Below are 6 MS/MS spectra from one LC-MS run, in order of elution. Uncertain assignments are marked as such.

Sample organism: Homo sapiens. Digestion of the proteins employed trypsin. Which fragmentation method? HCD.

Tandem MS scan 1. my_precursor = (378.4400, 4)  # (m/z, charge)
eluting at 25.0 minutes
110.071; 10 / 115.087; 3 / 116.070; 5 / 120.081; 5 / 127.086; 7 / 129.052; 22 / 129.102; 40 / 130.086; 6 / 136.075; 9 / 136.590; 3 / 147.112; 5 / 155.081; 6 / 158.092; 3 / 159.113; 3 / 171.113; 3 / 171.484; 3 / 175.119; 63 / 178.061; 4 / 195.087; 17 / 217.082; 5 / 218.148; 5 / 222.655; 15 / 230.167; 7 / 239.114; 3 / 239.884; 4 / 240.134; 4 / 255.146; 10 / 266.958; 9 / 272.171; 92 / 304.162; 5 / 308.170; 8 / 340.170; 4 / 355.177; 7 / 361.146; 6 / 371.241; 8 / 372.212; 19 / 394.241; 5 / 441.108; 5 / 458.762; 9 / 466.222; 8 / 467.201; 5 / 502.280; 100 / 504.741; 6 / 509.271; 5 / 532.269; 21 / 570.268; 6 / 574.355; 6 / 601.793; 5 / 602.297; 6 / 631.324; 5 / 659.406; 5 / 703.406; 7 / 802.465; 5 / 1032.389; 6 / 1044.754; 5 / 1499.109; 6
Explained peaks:
y1: 175.119
y2: 272.171
y2++: 136.590
y3: 371.241
y4: 502.280
y5: 631.324
y10++: 601.793
y12+++: 466.222
b2: 171.113
b3: 308.170
b9++: 504.741
b10++: 570.268
y1-NH3: 158.092
y2-NH3: 255.146
internal GH: 195.087
Imm-H: 110.071
y10++ iso1: 602.297
Suggested sequence: LGHAEQKDEMVPR via the M+1 peak
Confidence: 85%
Could also be: something else (15%)
Bond coverage: 8 of 12

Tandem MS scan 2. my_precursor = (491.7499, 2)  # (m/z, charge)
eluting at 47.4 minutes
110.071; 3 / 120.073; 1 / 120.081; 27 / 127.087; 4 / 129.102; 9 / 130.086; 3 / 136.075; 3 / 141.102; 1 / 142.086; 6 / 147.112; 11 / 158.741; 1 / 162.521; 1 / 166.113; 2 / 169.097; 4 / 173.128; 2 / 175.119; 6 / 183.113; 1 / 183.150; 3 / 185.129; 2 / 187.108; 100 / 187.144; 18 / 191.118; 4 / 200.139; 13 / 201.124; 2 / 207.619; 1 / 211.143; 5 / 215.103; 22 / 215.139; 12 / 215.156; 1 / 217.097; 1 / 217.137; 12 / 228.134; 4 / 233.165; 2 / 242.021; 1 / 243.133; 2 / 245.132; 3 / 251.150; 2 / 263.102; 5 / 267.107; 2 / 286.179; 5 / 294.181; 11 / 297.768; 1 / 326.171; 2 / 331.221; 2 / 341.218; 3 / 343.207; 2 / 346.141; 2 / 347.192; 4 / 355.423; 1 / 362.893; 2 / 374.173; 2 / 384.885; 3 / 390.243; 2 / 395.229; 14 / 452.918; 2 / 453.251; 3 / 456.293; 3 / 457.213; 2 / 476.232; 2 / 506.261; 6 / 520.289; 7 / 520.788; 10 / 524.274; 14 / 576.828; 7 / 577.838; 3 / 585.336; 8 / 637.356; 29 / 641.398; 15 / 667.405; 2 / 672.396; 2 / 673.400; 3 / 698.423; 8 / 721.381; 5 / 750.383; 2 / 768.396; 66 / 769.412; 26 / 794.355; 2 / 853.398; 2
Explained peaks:
y1: 147.112
y2: 294.181
y3: 395.229
y4: 524.274
y5: 637.356
y6: 768.396
b2: 215.103
b3: 346.141
y1-H2O: 129.102
y1-NH3: 130.086
y4-H2O: 506.261
y6-H2O: 750.383
a2: 187.108
internal LE-CO: 215.139
internal ML-CO: 217.137
internal LE: 243.133
internal ML: 245.132
internal MLE: 374.173
Imm-F: 120.081
Suggested sequence: DVMLETFK
Confidence: 99%
Mass error: +1.1 ppm
Bond coverage: 6 of 7

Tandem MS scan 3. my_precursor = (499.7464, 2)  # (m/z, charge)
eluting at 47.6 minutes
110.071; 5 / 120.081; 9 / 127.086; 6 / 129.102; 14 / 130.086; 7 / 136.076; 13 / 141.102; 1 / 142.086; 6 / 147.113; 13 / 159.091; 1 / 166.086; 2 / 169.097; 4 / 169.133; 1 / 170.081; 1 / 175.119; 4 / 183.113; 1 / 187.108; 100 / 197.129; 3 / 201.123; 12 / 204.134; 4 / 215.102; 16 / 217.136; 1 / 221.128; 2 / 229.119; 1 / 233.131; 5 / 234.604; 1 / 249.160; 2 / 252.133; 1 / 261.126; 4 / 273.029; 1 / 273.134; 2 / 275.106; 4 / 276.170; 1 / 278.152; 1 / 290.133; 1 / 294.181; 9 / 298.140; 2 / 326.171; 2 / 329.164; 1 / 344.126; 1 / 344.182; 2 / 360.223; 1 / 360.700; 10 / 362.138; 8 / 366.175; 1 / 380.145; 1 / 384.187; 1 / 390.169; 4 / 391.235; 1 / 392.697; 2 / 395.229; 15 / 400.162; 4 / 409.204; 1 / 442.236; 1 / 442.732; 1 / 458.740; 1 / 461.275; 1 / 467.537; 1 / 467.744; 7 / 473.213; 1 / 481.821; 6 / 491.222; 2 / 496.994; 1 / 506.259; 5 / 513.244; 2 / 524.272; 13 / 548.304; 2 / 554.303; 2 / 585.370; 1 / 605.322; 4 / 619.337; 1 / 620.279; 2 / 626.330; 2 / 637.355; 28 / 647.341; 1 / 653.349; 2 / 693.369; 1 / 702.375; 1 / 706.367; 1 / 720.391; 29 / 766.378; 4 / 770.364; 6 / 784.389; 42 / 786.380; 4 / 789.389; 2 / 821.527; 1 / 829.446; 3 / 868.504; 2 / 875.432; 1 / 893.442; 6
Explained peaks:
y1: 147.113
y2: 294.181
y3: 395.229
y4: 524.272
y5: 637.355
y6: 784.389
y6++: 392.697
y7++: 442.236
b2: 215.102
b3: 362.138
y1-H2O: 129.102
y1-NH3: 130.086
y2-H2O: 276.170
y4-H2O: 506.259
y6-CH4SO: 720.391
y6-H2O: 766.378
y6-CH4SO++: 360.700
y6-NH3++: 384.187
b3-CH4SO: 298.140
b3-H2O: 344.126
a2: 187.108
precursor-CH4SO++: 467.744
internal M(ox)L-CO: 233.131
internal M(ox)L: 261.126
internal LET-H2O: 326.171
internal LET: 344.182
internal M(ox)LE: 390.169
Imm-F: 120.081
Suggested sequence: DVM(ox)LETFK
Confidence: 99%
Mass error: -0.8 ppm
Bond coverage: 7 of 7

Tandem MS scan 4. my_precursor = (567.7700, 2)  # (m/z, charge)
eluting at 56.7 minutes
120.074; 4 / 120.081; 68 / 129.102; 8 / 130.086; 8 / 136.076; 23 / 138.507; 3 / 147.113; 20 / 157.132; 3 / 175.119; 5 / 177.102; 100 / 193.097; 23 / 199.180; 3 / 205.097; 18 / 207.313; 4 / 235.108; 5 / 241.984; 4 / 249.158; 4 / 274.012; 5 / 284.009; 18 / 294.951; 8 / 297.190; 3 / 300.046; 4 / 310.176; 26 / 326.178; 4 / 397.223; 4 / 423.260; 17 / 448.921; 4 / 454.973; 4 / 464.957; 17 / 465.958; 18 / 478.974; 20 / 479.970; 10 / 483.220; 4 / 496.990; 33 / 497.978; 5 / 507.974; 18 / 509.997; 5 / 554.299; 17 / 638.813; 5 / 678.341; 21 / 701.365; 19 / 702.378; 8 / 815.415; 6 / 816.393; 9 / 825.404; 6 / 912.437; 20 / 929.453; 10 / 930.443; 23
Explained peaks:
y1: 147.113
y2: 310.176
y3: 423.260
y4: 554.299
y5: 701.365
y6: 816.393
y7: 930.443
b2: 205.097
y1-H2O: 129.102
y1-NH3: 130.086
a2: 177.102
Imm-F: 120.081
Imm-Y: 136.076
Suggested sequence: GFNN(deam)FMLYK
Confidence: 55%
Could also be: GFN(deam)NFMLYK (45%)

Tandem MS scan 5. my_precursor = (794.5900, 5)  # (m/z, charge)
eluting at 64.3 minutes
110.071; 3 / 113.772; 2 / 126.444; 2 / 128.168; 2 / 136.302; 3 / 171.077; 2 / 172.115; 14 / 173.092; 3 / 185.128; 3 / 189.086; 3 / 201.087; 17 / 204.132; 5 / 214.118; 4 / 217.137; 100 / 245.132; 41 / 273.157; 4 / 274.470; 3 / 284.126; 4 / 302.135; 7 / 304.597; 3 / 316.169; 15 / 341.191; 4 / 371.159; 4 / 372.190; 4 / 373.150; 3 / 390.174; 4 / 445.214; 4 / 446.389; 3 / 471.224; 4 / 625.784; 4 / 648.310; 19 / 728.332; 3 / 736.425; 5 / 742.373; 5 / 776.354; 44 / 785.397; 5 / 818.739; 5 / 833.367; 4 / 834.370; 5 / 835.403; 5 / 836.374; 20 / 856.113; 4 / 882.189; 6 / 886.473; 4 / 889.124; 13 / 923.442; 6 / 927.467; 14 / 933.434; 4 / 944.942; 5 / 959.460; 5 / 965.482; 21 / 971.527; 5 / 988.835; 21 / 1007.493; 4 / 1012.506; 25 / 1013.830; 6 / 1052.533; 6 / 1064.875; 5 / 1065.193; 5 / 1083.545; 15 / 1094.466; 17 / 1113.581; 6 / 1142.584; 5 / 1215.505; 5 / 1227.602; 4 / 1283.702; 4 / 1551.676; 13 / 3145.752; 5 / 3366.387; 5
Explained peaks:
y2: 204.132
y3: 341.191
y6: 648.310
y7++: 390.174
y8: 836.374
y11: 1094.466
y13++: 625.784
y16++: 776.354
y19++: 944.942
y28+++: 965.482
y32+++: 1064.875
b2: 245.132
b3: 316.169
b4: 445.214
b9: 834.370
b10: 933.434
a2: 217.137
internal TS-H2O: 171.077
internal AE-CO: 173.092
internal IA: 185.128
internal TS: 189.086
internal AE: 201.087
internal GGV: 214.118
internal AET-H2O: 284.126
internal AET: 302.135
Imm-H: 110.071
Suggested sequence: MIAETSSGGVAAN(deam)DVIVHITLHSLPFGGVGNSGMGSYHGK
Confidence: 80%
Could also be: MIAETSSGGVAANDVIVHITLHSLPFGGVGNSGMGSYHGK via the M+1 peak (5%)

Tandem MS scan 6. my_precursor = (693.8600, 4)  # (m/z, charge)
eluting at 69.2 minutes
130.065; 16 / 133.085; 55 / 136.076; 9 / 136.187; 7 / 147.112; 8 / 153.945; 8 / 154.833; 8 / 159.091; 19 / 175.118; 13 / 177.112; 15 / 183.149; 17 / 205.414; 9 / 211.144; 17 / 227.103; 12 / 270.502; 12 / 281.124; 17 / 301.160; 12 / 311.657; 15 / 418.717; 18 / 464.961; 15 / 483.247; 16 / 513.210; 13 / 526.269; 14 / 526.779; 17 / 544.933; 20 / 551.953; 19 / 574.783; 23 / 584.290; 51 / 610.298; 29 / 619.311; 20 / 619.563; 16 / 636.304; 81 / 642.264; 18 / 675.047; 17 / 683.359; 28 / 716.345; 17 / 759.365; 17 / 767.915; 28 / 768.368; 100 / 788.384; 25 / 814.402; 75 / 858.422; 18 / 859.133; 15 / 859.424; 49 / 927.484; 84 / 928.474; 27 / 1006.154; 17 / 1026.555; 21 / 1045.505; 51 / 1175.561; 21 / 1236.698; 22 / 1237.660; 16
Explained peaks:
y1: 175.118
y4: 483.247
y5: 584.290
y6: 683.359
y7: 814.402
y8: 927.484
y9: 1026.555
y11: 1236.698
y14++: 767.915
b3: 301.160
b6++: 311.657
b8++: 418.717
b12++: 619.311
b15++: 768.368
b16+++: 544.933
b11-H2O++: 574.783
b12-H2O++: 610.298
b15-H2O++: 759.365
internal PL-CO: 183.149
internal PL: 211.144
Imm-W: 159.091
Suggested sequence: GSRPHSLTGWSAPSNPLVIMVTGNHR via the M+1 peak
Confidence: 90%
Bond coverage: 13 of 25